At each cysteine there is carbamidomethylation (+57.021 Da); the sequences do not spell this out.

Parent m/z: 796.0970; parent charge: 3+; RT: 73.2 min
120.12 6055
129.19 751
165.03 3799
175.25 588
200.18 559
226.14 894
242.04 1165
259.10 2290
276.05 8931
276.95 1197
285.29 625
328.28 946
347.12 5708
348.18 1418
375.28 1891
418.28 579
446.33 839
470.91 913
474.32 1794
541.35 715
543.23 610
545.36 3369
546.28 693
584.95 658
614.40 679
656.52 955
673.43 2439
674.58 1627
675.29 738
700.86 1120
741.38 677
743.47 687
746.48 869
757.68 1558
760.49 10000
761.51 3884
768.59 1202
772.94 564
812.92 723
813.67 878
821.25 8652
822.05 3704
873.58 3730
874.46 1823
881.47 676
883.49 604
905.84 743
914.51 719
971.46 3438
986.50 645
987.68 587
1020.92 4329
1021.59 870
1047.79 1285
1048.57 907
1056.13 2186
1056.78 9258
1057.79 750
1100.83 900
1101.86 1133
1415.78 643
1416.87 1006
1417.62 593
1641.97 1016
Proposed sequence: FQAVNADPKSEVNLLSQAVVTR 0.99
Mods: none
Molecular formula: C104H172N30O34
Matched intensity: 65%
Cleavages seen: 14 of 21
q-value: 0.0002
Identified fragments: 120.12 = imm F | 175.25 = y1+ | 259.10 = b2-NH3+ or y2-NH3+ | 276.05 = b2+ or y2+ | 347.12 = b3+ | 375.28 = y3+ | 418.28 = a4+ | 446.33 = b4+ | 474.32 = y4+ | 543.23 = b5-NH3+ | 545.36 = y5+ | 546.28 = y5+ isotope | 614.40 = b6-NH3+ | 673.43 = y6+ | 700.86 = b13++ | 743.47 = y7-NH3+ | 746.48 = b7+ | 757.68 = b14++ | 760.49 = y7+ | 761.51 = y7+ isotope | 772.94 = y14++ | 821.25 = y15++ | 873.58 = y8+ | 874.46 = y8+ isotope | 971.46 = b9+ | 986.50 = y9+ | 1020.92 = y19++ | 1056.13 = y20++ or b20++ | 1100.83 = y10+ | 1415.78 = y13+

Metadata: Taxon: Methylorubrum extorquens PA1. Recorded for this sample: strain: PA1; material: bacterial cells. enzyme=trypsin. Recorded with HCD fragmentation (instrument: Orbitrap Fusion). Fragment m/z values are accurate only to about 0.5.